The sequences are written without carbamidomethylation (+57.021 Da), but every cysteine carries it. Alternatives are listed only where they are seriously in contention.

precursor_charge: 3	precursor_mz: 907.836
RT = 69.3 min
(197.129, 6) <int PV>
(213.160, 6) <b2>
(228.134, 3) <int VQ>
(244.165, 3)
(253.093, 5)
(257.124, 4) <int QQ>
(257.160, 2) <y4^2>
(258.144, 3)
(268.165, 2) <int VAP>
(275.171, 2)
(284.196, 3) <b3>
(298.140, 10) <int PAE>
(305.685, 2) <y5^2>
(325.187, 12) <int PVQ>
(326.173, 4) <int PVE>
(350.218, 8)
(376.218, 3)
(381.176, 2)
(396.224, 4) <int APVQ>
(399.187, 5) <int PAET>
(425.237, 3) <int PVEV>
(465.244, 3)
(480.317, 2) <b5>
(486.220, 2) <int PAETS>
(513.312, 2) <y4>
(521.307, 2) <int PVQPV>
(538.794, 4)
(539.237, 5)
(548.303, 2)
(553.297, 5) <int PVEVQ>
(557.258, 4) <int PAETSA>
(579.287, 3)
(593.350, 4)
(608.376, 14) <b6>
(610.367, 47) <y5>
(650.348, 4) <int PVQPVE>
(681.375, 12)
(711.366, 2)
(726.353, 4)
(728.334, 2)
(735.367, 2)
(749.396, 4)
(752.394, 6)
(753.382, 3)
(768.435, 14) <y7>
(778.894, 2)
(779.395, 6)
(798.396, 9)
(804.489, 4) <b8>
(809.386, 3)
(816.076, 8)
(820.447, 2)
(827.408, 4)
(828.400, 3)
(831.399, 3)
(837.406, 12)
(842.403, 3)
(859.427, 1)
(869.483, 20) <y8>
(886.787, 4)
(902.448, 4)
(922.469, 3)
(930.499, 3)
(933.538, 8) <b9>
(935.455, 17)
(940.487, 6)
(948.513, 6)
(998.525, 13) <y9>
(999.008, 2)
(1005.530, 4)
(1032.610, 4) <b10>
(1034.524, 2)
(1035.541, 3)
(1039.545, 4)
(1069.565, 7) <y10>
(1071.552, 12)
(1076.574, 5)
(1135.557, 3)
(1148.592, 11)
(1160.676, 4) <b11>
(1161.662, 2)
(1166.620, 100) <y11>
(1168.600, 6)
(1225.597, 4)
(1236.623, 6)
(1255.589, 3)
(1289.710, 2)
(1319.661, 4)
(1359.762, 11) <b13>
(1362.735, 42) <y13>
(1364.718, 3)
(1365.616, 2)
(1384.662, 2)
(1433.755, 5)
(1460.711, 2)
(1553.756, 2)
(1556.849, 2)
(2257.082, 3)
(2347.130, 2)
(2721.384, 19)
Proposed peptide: LVAPVQPVEVQQAPVPAETSAPPQIR
Confidence in the match: near certain
Chemical formula: C122H201N33O37 | Matched intensity: 56% | Taxon: Sordaria macrospora | Neutral mass: 2720.486 Da | Order taken from the database: L1-V2, P4-V5, P7-V8, Q12-A13, P14-V15, S20-A21, P23-R26
Probably co-isolated: VIHDNFTIVEGLM[+15.9949]TTVHSYTATQK, 3+, precursor 907.79. Ions: 275.171 is y2, 350.218 is b3, 376.218 is y3, 465.244 is b4, 548.303 is y5, 579.287 is b5, 711.366 is y6, 726.353 is b6, 798.396 is y7, 827.408 is b7, 935.455 is y8, 940.487 is b8, 1034.524 is y9, 1168.600 is b10, 1236.623 is y11, 1553.756 is y14

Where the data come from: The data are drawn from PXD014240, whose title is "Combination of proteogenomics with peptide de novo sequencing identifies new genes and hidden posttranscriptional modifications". This one is from Sordaria macrospora. Recorded for this sample: strain: R19027 (wild type); genotype: wild type; genome: PRJNA391581; material: mycelium; time: 7 days; medium: BMM liquid medium; method: trypsin digestion, pH 8. The sample was digested using trypsin.